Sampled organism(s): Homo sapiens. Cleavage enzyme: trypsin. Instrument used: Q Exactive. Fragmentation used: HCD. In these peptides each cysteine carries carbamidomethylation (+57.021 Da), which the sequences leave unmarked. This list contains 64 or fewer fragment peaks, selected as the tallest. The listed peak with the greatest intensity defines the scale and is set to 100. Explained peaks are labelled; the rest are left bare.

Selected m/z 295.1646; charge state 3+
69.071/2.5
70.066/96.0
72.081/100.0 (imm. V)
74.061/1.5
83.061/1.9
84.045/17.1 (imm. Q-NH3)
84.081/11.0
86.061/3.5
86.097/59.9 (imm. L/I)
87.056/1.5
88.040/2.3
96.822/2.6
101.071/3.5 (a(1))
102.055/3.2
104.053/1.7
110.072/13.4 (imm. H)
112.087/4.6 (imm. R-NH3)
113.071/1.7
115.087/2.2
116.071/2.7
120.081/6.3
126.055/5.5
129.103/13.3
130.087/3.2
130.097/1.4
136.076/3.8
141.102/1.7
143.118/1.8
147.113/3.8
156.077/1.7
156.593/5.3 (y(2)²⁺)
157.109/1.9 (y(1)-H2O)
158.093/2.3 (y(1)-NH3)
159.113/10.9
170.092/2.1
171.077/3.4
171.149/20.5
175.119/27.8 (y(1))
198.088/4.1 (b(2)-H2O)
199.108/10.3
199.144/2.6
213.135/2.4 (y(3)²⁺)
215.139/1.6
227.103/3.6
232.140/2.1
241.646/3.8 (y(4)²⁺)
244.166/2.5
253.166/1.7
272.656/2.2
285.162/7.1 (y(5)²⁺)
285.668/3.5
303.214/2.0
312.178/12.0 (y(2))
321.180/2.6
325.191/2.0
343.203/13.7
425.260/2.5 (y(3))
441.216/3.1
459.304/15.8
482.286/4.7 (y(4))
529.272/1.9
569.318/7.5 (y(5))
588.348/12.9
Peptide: QSVSGLHR
P(correct): 0.90
Not ruled out: none
Calculated monoisotopic mass: 882.4672 Da | Precursor mass error: +5.4 ppm | Share of listed intensity explained: 48% | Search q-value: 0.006 | Protein match: Leucine-rich repeat-containing protein 47 (LRRC47, Q8N1G4) | Residues whose order the peaks leave open: Q1-V3